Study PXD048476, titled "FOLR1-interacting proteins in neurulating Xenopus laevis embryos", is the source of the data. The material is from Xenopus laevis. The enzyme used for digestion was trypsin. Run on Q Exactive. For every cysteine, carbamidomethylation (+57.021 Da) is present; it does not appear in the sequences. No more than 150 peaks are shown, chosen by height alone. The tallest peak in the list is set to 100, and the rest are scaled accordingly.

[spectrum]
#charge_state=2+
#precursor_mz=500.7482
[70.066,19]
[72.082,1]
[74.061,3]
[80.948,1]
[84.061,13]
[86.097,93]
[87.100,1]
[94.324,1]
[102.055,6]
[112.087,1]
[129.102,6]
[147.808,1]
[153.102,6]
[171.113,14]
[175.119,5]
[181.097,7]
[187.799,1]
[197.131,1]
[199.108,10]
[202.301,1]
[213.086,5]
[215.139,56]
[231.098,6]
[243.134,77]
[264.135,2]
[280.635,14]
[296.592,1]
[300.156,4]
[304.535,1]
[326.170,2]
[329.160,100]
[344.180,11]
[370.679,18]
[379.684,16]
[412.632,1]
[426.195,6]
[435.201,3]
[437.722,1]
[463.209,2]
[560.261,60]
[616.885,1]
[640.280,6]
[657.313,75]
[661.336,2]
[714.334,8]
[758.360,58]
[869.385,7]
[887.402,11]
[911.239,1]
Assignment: IETPPCQR
Assignment confidence: 99%
Also possible: none in contention
Calculated monoisotopic mass: 999.4808 Da
Precursor error: +1.1 ppm
Matched intensity: 92%
Observed mass: 999.482 Da
Order not shown by the fragments: C6-Q7
Annotation: 175.119 y1, 463.209 y3, 560.261 y4, 280.635 y4++, 657.313 y5, 329.160 y5++, 758.360 y6, 379.684 y6++, 887.402 y7, 243.134 b2, 344.180 b3, 640.280 y5-NH3, 370.679 y6-H2O++, 869.385 y7-H2O, 435.201 y7-H2O++, 326.170 b3-H2O, 215.139 a2, 171.113 internal-TP-CO, 181.097 internal-TP-H2O, 199.108 internal-TP, 213.086 internal-ET-H2O, 231.098 internal-ET, 70.066 P immonium, 74.061 T immonium, 86.097 L/I immonium, 102.055 E immonium, 112.087 R-NH3 immonium, 87.100 L/I immonium 13C